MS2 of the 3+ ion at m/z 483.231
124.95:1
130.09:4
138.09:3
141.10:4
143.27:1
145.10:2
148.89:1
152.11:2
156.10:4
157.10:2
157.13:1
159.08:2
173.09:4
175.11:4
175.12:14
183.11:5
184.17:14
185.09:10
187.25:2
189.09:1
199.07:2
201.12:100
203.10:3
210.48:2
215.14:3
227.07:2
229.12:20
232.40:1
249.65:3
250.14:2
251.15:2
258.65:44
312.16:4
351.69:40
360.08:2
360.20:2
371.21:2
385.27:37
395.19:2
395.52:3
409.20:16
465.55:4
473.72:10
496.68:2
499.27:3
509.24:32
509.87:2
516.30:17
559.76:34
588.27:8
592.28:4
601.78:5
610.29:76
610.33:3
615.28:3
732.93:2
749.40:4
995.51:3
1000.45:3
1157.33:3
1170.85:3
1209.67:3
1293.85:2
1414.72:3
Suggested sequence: DLTTAEDADQGRR
Probability: 0.99
Modifications: none | Intensity explained: 74% | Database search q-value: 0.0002 | Protein: Uncharacterized protein (THSYN_31600, A0A2K8UJ24) | Protein positions: 15-27 | Organism: Candidatus Thiodictyon | Residues whose order the peaks leave open: D1-L2, A8-D9, Q10-R12
Peak labels: 145.10 [internal TA-CO], 173.09 [internal TA], 175.11 [internal TT-CO], 175.12 [y1], 185.09 [internal TT-H2O], 201.12 [a2], 203.10 [internal TT], 215.14 [internal LT], 229.12 [b2], 250.14 [y4-NH3^2], 258.65 [y4^2], 312.16 [b3-H2O], 351.69 [y6^2], 371.21 [y3-NH3], 409.20 [y7^2], 473.72 [y8^2], 499.27 [y4-NH3], 509.24 [y9^2], 516.30 [y4], 559.76 [y10^2], 610.29 [y11^2], 1000.45 [y9-NH3]

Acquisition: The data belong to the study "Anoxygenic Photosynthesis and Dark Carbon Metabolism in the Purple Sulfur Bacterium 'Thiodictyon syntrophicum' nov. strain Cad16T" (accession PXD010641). Sample: Candidatus Thiodictyon syntrophicum str. Cad16. Recorded for this sample: strain: Cad16T; genome: GCA_002813775.1; material: cells from in situ dialysis bag culture; medium: autotrophic Pfennig's medium II; setting: Lake Cadagno chemocline, in situ. For digestion, trypsin was used. The instrument was Q Exactive, and the fragmentation method was HCD.